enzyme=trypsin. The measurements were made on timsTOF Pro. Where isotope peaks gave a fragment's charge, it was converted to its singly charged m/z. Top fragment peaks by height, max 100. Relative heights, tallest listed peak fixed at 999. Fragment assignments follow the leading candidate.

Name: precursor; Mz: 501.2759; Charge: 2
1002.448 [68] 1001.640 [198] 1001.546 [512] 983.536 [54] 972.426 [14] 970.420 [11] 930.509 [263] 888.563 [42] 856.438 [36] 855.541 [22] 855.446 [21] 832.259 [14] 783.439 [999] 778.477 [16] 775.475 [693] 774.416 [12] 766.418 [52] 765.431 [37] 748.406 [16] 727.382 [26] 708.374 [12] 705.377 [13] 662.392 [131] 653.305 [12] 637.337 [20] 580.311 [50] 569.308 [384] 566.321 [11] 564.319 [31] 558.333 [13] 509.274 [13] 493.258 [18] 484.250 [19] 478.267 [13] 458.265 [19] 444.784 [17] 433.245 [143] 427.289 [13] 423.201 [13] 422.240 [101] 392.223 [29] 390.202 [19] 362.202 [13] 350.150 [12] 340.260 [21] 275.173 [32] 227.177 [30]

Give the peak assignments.
mz,ion
275.173,y2
392.223,y5(2+)
422.240,y3
423.201,internal FFQ
433.245,b3
509.274,internal FK[+86.0368]F
569.308,y4
580.311,b4
637.337,internal K[+86.0368]FFQ
727.382,b5
766.418,y5-NH3
783.439,y5
855.446,b6
930.509,y6
1001.546,prec

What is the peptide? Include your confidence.
  AFK[+86.0368]FFQK [90%]